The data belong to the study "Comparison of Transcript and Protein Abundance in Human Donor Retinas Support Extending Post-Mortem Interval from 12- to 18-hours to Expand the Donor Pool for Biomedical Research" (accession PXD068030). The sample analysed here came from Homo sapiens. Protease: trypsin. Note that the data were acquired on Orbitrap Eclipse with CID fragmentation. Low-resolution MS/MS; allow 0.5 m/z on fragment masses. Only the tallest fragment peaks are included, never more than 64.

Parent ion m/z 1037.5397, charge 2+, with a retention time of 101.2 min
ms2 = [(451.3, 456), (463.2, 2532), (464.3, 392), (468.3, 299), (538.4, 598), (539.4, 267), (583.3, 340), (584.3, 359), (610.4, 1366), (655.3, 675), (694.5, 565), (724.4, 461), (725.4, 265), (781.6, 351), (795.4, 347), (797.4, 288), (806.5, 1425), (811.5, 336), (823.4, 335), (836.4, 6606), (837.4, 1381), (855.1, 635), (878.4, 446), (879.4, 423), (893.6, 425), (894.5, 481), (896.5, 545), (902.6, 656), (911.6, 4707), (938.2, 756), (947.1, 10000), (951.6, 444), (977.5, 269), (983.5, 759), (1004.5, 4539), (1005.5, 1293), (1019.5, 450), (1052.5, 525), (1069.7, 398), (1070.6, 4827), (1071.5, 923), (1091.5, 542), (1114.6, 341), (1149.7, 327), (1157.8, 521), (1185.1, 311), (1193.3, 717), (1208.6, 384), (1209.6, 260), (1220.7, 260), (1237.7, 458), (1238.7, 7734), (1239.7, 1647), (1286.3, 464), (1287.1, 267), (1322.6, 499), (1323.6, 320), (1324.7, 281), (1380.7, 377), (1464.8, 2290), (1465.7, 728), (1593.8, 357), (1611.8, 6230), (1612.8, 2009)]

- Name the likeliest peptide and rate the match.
  - (tmtpro)-YILSDSSPAPEFPLAY - confident, 99%

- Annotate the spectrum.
  1238.7: b_9; 836.4: y_7; 1611.8: b_12; 1070.6: b_7; 1004.5: y_9; 463.2: y_4; 1464.8: b_11; 1612.8: b_12 isotope; 1239.7: b_9 isotope; 837.4: y_7 isotope; 610.4: y_5; 1005.5: y_9 isotope; 1071.5: b_7 isotope; 983.5: b_6; 1465.7: b_11 isotope; 694.5: b_3; 896.5: b_5; 1091.5: y_10; 1052.5: b_7-H2O; 878.4: b_5-H2O; 464.3: y_4 isotope; 1380.7: y_13; 1593.8: b_12-H2O; 781.6: b_4; 1149.7: b_8-H2O; 468.3: b_1; 1220.7: b_9-H2O